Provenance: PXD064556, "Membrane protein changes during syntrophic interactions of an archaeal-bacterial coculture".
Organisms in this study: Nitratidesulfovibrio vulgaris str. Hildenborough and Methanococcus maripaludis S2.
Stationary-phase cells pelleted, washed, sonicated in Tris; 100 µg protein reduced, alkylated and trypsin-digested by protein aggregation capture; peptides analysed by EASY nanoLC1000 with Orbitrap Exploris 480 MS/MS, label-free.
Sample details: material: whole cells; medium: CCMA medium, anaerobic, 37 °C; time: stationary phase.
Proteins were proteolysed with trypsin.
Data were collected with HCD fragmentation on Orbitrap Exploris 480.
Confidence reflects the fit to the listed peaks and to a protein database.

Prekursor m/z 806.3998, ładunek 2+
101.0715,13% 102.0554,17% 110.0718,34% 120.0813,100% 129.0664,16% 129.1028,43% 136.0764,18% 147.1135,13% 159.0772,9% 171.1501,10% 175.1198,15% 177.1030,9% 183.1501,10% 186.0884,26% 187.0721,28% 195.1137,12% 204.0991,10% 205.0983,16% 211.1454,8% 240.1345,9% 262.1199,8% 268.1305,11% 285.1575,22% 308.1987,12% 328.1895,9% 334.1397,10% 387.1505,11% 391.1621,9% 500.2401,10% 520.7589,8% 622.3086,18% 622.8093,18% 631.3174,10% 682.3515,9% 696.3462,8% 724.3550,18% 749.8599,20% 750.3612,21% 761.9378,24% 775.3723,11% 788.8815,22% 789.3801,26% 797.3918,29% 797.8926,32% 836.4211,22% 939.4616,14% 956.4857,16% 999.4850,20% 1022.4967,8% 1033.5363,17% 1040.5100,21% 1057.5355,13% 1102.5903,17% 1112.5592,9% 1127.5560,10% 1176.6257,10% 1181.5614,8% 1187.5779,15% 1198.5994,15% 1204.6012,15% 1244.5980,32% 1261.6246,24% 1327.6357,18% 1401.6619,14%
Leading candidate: LPSSDLYGQEDFLK (probable)
Precursor error: +1.4 ppm
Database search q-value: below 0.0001
Order not shown by the fragments: S3-D5, G8-L13
Matched peaks: {"imm(Q)": 101.0715, "imm(E)": 102.0554, "imm(F)": 120.0813, "y1-H2O": 129.1028, "imm(Y)": 136.0764, "y1": 147.1135, "a2": 183.1501, "b2": 211.1454, "internal PSSD": 387.1505, "b5": 500.2401, "y13++": 749.8599, "y13++ M+1": 750.3612, "prec-H2O++": 797.3918, "prec-NH3++": 797.8926, "y7": 836.4211, "y8": 999.4850, "y9": 1112.5592, "y12": 1401.6619}